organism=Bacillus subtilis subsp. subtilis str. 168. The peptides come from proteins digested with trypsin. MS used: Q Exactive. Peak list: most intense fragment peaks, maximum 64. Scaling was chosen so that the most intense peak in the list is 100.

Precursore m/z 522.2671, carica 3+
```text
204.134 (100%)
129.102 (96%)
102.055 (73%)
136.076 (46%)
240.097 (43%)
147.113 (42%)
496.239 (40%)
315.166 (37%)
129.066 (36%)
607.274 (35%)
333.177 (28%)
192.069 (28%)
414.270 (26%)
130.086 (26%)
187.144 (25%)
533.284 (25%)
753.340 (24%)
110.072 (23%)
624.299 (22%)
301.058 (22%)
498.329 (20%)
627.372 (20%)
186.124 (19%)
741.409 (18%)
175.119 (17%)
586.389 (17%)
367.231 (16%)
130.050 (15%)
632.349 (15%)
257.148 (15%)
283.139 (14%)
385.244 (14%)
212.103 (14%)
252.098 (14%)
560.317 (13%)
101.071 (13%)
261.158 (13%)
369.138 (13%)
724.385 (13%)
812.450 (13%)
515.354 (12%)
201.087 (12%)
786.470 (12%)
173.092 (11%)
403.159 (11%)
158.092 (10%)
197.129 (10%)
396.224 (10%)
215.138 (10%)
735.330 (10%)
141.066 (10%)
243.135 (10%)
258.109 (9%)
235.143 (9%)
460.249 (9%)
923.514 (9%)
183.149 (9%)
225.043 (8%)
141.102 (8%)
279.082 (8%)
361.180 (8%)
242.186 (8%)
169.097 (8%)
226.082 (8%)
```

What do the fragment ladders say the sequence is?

Precursor m/z = 522.2671, charge = 3+, neutral mass = 1563.779 Da.

y series | from C-terminus | start H2O + H+ (19.018):
y1 147.113: +128.095 = K
y2 204.134: +57.021 = G
y3 333.177: +129.043 = E
y4 496.239: +163.062 = Y
y5 624.299: +128.060 = Q
y6 753.340: +129.041 = E
Gap from the last y ion to MH+: 811.45 = a gap, left open

Take a proton (1.007) as the start and read the b series from the N-terminus:
b2 242.186: +241.179 = possibly K + L/I (order not shown)
b3 385.244: +143.058 = E(+14.02)
b4 498.329: +113.085 = L/I
b5 627.372: +129.043 = E
b6 741.409: +114.037 = N
b7 812.450: +71.041 = A

Together the steps give [241.179]E[+14.0157]LENAEQYEGK, with each open stretch written as its mass. Each L may be isoleucine.

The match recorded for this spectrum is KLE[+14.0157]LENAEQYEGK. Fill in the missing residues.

Gap 241.179 -> KL (241.179)
Peptide mass: 1563.778 Da (calculated).

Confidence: probable
Ion assignments: imm(Q) = 101.07 | imm(E) = 102.06 | y1-H2O = 129.10 | y1-NH3 = 130.09 | imm(Y) = 136.08 | y1 = 147.11 | internal-AE-CO = 173.09 | y2-H2O = 186.12 | internal-AE = 201.09 | y2 = 204.13 | internal-LE-CO = 215.14 | internal-EQ-H2O = 240.10 | b2 = 242.19 | internal-LE = 243.14 | internal-LE[+14.0157] = 257.15 | internal-EQ = 258.11 | y3-H2O = 315.17 | y3 = 333.18 | b3-H2O = 367.23 | b3 = 385.24 | y4 = 496.24 | b4 = 498.33 | y5-NH3 = 607.27 | y5 = 624.30 | b5 = 627.37 | b6-NH3 = 724.39 | y6-H2O = 735.33 | b6 = 741.41 | y6 = 753.34 | b7 = 812.45